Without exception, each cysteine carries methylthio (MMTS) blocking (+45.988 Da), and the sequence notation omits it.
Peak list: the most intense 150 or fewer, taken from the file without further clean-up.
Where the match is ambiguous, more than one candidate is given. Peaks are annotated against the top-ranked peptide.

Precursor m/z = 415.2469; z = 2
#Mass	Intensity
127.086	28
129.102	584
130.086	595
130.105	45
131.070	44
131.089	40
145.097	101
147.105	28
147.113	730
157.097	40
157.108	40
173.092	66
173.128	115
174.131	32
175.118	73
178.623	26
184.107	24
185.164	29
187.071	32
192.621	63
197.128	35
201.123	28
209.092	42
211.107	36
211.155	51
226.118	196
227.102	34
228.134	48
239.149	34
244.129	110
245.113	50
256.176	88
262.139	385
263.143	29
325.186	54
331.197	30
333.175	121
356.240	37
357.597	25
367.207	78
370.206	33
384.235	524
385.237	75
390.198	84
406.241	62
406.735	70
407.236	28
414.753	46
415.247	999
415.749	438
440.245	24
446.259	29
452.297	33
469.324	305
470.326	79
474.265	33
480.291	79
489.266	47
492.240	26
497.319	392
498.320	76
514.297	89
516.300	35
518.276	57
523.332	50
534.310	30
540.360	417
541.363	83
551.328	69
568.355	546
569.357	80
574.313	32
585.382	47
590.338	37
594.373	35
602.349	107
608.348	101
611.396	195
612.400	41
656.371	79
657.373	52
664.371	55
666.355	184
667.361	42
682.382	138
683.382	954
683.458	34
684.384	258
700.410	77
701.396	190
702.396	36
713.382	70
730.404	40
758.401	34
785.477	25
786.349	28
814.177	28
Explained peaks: y1-H2O at 129.10, y1-NH3 at 130.09, y1-H2O isotope at 130.11, y1-NH3 isotope at 131.09, y1 at 147.11, int. AD at 187.07, int. VQ at 228.13, b2-NH3 at 239.15, y2-H2O at 244.13, y2-NH3 at 245.11, b2 at 256.18, y2 at 262.14, y2 isotope at 263.14, y3 at 333.18, a3 at 356.24, b3-NH3 at 367.21, b3 at 384.24, b3 isotope at 385.24, parent-H2O^2 at 406.24, parent-NH3^2 at 406.74, parent-NH3^2 isotope at 407.24, parent^2 at 415.25, parent^2 isotope at 415.75, y4 at 446.26, a4 at 469.32, a4 isotope at 470.33, b4-NH3 at 480.29, b4 at 497.32, b4 isotope at 498.32, a5 at 540.36, a5 isotope at 541.36, b5-NH3 at 551.33, b5 at 568.36, b5 isotope at 569.36, y5 at 574.31, b6-NH3 at 666.36, b6-NH3 isotope at 667.36, b6 at 683.38, b6 isotope at 684.38
Likeliest peptide: RVQLADK
Assignment confidence: 99%
Mods: none
Elemental formula: C35H64N12O11
Calculated mass: 828.4818 Da
Explained intensity: 73%
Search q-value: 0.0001
Measured neutral mass: 828.479 Da
Stretches of unproven order: R1-V2

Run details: The analysed material came from Marchantia polymorpha. enzyme=trypsin. The instrument was Orbitrap Exploris 480, and the fragmentation method was HCD.